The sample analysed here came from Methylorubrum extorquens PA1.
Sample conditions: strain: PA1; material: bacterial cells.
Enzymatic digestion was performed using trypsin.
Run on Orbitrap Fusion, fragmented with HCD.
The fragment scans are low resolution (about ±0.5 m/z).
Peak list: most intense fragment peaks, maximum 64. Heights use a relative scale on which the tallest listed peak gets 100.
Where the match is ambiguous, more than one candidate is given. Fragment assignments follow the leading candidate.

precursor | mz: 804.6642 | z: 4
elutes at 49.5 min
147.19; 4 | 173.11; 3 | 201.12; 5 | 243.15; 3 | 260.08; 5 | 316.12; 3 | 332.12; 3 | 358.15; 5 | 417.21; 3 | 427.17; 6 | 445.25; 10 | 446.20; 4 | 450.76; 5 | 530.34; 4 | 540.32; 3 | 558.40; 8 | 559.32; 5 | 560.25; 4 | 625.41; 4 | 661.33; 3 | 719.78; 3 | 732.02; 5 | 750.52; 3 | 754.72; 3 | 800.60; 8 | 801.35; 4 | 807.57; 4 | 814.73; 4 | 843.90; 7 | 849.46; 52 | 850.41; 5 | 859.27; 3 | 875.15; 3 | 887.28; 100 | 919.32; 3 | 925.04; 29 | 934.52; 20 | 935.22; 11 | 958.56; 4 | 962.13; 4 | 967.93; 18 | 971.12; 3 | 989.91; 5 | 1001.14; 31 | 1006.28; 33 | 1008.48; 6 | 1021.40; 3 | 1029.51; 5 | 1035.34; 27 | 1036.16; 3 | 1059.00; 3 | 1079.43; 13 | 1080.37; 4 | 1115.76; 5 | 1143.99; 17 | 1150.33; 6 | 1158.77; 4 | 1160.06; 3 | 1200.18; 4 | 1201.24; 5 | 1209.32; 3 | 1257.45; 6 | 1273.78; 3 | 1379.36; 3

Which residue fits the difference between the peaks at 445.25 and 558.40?
The gap equals 113.15 and corresponds to leucine or isoleucine (L/I), which has a residue mass of 113.08.

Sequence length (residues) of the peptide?
34 residues.

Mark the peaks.
| m/z | ion |
|---|---|
| 147.19 | y1 |
| 661.33 | y7 |
| 849.46 | y28³⁺ |
| 967.93 | y31³⁺ |
| 1035.34 | y33³⁺ |
| 201.12 | b2 |
| 316.12 | b3 |
| 445.25 | b4 |
| 558.40 | b5 |
| 1079.43 | b22²⁺ |
| 1158.77 | b24²⁺ |
| 427.17 | b4-H2O |
| 540.32 | b5-H2O |
| 173.11 | a2 |
| 887.28 | y29³⁺ or b18-NH3²⁺ |
| 1006.28 | y32³⁺ or b21-H2O²⁺ |

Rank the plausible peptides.
LSDELLEPGAGRPGSGRPAAPEASPAATGGADIK (confidence 0.99)

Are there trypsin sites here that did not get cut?
Missed cleavages: none.

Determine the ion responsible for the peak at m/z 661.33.
The ion y7 gives the peak at m/z 661.33; it corresponds to the last 7 residues (TGGADIK), charge 1+.